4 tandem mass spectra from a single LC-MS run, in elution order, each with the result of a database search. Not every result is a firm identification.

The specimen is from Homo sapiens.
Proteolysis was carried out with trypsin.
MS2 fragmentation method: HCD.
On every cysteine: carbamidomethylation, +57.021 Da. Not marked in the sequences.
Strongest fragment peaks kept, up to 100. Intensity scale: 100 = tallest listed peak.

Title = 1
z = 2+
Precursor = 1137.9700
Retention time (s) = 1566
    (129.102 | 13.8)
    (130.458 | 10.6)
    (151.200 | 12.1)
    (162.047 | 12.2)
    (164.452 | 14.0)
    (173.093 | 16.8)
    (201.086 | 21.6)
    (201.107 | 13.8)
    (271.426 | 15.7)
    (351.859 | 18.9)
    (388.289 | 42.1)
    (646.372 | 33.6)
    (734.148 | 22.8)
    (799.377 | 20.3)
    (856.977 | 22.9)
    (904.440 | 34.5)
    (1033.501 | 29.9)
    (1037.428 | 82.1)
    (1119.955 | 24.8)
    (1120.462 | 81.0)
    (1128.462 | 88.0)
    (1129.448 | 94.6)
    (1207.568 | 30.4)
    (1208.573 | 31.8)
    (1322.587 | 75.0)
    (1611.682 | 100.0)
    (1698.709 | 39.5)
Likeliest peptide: AESSNSSSSDDSSEEEEEKLK isolated at M+1 (90%)
Explained intensity: 60%
Ion assignments:
- y1-H2O, 129.102
- a2, 173.093
- b2, 201.086
- y3, 388.289
- y5, 646.372
- y8, 1033.501
- y19++, 1037.428
- parent-H2O++, 1128.462
- y10, 1207.568
- y10 13C, 1208.573
- y11, 1322.587
- y14, 1611.682
- y15, 1698.709

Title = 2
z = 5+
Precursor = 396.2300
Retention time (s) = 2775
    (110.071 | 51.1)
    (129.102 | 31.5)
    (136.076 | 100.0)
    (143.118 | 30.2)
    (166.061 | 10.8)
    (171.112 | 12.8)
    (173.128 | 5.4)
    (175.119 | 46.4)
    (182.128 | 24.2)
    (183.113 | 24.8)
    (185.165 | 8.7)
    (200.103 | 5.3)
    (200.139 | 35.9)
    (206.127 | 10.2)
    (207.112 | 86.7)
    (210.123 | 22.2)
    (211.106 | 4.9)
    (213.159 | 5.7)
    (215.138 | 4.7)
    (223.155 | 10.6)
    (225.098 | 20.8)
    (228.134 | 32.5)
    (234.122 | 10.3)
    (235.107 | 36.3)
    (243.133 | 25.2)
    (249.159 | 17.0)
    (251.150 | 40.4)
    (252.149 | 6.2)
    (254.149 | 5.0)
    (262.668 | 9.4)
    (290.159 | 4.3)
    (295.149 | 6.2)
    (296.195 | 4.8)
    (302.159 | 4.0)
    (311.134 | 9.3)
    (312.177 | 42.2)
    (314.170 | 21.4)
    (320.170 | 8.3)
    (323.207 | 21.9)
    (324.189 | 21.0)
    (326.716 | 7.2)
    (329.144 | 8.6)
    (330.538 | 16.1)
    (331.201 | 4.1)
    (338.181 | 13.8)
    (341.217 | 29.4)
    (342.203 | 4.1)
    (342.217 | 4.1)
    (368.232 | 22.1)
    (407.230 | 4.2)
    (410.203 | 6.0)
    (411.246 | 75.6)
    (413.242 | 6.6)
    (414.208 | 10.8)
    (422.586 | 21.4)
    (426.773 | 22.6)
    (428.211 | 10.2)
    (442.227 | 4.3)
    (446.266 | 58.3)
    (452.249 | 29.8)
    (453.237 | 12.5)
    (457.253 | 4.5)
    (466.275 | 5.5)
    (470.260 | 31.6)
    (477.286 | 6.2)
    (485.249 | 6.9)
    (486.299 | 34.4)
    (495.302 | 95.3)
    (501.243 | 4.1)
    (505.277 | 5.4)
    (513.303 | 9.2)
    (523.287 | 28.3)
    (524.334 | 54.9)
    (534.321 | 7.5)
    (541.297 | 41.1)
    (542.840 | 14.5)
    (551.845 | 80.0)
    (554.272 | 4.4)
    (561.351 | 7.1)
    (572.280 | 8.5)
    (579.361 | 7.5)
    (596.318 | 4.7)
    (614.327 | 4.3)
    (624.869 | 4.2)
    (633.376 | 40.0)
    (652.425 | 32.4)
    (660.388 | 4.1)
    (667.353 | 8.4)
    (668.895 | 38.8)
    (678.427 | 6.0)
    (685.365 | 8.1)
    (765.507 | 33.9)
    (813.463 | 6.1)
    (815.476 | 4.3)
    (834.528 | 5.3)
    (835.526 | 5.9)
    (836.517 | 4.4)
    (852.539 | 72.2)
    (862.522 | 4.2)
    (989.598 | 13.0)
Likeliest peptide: QVLEAVAYLHSLKIVHR isolated at M+1 (90%)
Explained intensity: 84%
Ion assignments:
- imm(H), 110.071
- imm(Y), 136.076
- int AV-CO, 143.118
- int AV, 171.112
- y1, 175.119
- int VL-CO, 185.165
- a2, 200.139
- y3++, 206.127
- int AY-CO, 207.112
- b2-H2O, 210.123
- b2-NH3, 211.106
- int VL, 213.159
- int LE-CO, 215.138
- int LH-CO, 223.155
- int HS, 225.098
- b2, 228.134
- int AY, 235.107
- int LE, 243.133
- int LH, 251.150
- y4++, 262.668
- y2-NH3, 295.149
- y2, 312.177
- int LEA, 314.170
- int LHS-H2O, 320.170
- b3-H2O, 323.207
- b3-NH3, 324.189
- y5++, 326.716
- y8+++, 330.538
- int LHS, 338.181
- b3, 341.217
- int VLE, 342.203
- y9+++, 368.232
- y3, 411.246
- int VLEA, 413.242
- y10+++, 422.586
- y7++, 426.773
- y11+++, 446.266
- b4-H2O, 452.249
- b4-NH3, 453.237
- int HSLK, 466.275
- b4, 470.260
- int AYLH, 485.249
- y8-H2O++, 486.299
- y8++, 495.302
- int YLHS, 501.243
- a5, 513.303
- b5-H2O, 523.287
- y4, 524.334
- b5, 541.297
- y9-H2O++, 542.840
- y9++, 551.845
- y10-NH3++, 624.869
- y10++, 633.376
- y5, 652.425
- y11-NH3++, 660.388
- y11++, 668.895
- y6, 765.507
- y7-H2O, 834.528
- y7-H2O 13C, 835.526
- y7, 852.539
- y8, 989.598

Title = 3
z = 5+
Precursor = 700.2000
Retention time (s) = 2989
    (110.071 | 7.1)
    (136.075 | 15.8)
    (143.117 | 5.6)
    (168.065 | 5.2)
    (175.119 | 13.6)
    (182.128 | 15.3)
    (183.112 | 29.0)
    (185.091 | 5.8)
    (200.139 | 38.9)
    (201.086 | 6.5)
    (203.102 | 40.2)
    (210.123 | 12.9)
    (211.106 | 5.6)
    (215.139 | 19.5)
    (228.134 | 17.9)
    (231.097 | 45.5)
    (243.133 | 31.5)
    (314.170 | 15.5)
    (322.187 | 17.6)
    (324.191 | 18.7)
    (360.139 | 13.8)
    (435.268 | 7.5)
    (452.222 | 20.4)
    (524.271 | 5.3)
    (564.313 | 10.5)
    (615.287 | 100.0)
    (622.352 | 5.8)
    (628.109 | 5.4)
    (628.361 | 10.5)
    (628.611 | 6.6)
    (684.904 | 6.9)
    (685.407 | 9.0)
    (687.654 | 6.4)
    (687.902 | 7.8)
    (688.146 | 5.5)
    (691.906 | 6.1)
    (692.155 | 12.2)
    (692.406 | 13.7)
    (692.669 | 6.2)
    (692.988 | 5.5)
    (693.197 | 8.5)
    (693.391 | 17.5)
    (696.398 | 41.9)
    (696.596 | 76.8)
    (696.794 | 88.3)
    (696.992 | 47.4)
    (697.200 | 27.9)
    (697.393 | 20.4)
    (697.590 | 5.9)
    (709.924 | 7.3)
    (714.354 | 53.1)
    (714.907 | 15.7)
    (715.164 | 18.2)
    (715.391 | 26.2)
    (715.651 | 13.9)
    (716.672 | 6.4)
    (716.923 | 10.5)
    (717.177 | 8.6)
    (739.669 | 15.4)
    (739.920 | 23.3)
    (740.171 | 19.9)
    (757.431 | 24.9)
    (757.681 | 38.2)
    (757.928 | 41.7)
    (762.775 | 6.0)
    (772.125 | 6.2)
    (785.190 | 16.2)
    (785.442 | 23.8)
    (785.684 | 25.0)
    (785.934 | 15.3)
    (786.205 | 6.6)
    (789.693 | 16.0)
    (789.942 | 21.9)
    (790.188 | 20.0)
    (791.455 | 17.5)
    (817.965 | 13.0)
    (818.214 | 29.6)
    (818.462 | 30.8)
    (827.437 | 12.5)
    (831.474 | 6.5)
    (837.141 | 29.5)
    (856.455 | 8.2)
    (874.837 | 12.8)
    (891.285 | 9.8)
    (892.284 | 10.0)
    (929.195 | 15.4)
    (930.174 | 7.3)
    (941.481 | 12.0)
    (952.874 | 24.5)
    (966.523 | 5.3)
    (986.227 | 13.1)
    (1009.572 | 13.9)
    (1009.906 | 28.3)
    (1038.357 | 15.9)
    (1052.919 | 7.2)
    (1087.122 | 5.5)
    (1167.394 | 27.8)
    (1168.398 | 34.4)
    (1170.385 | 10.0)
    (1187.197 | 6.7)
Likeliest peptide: QVLEAVAYLHSLKIVHRNLKLENLVYYNR isolated at M+1 (50%); else QVLEAVAYLHSLKIVHRN[Deamidated]LKLENLVYYNR (35%)
Ion assignments (best match):
- imm(H), 110.071
- imm(Y), 136.075
- y1, 175.119
- a2, 200.139
- b2-H2O, 210.123
- b2-NH3, 211.106
- b2, 228.134
- int LEA, 314.170
- b3-NH3, 324.191
- y3, 452.222
- b5-NH3, 524.271
- y4, 615.287
- b6-H2O, 622.352
- b7-H2O, 693.391
- parent-H2O^5, 696.398
- parent-NH3^5, 696.596
- parent-NH3^5 13C, 696.794
- parent-NH3^5 13C2, 696.992
- y5, 714.354
- y19+++, 791.455
- y6, 827.437
- y20+++, 837.141
- b8-H2O, 856.455
- y21+++, 874.837
- y22+++, 929.195
- y7, 941.481
- y23+++, 952.874
- y25+++, 1009.572
- y25+++ 13C, 1009.906

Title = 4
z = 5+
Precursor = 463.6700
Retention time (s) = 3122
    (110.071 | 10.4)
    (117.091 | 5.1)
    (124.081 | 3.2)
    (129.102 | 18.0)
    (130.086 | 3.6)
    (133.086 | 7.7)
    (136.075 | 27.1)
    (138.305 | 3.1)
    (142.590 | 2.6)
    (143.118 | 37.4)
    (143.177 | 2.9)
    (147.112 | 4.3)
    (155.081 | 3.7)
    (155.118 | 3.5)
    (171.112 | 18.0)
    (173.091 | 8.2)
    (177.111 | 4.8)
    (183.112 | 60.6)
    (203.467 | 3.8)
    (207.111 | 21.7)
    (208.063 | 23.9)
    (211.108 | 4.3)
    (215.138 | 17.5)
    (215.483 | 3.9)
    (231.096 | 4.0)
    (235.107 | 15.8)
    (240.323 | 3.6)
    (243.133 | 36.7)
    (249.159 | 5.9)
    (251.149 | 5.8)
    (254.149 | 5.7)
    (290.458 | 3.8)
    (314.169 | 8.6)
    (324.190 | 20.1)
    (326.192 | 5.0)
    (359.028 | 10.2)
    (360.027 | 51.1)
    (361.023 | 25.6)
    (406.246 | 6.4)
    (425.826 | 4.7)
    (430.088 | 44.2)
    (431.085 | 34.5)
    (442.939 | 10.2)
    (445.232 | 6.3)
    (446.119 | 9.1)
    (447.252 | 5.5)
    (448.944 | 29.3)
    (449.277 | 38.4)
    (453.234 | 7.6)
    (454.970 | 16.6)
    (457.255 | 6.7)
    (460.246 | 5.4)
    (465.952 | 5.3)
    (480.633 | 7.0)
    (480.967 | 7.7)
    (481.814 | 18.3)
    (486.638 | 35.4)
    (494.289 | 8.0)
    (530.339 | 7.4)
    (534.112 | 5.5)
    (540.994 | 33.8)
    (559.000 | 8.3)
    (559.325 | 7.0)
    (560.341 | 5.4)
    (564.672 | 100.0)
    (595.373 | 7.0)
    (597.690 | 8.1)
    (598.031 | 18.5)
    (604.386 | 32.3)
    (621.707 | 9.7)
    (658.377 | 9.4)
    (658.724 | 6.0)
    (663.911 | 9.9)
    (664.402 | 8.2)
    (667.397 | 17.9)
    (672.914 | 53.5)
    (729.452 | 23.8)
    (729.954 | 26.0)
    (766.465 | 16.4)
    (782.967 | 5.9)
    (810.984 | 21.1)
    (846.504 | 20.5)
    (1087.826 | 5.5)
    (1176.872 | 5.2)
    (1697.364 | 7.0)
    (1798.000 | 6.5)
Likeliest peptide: [Gln->pyro-Glu]-QVLEAVAYLHSLKIVHRNLK (90%)
Explained intensity: 62%
Ion assignments:
- imm(H), 110.071
- y1-H2O, 129.102
- y1-NH3, 130.086
- imm(Y), 136.075
- int AV-CO, 143.118
- y1, 147.112
- int AV, 171.112
- a2, 183.112
- int AY-CO, 207.111
- b2, 211.108
- int LE-CO, 215.138
- int AY, 235.107
- int LE, 243.133
- int LH, 251.149
- int LEA, 314.169
- b3, 324.190
- y11+++, 448.944
- y11+++ 13C, 449.277
- b4, 453.234
- y12+++, 486.638
- y4, 530.339
- y13+++, 540.994
- y14+++, 564.672
- y10-H2O++, 595.373
- y15+++, 597.690
- y10++, 604.386
- y11-H2O++, 663.911
- y5, 667.397
- y11++, 672.914
- y12++, 729.452
- y12++ 13C, 729.954
- y6, 766.465
- y13++, 810.984
- y14++, 846.504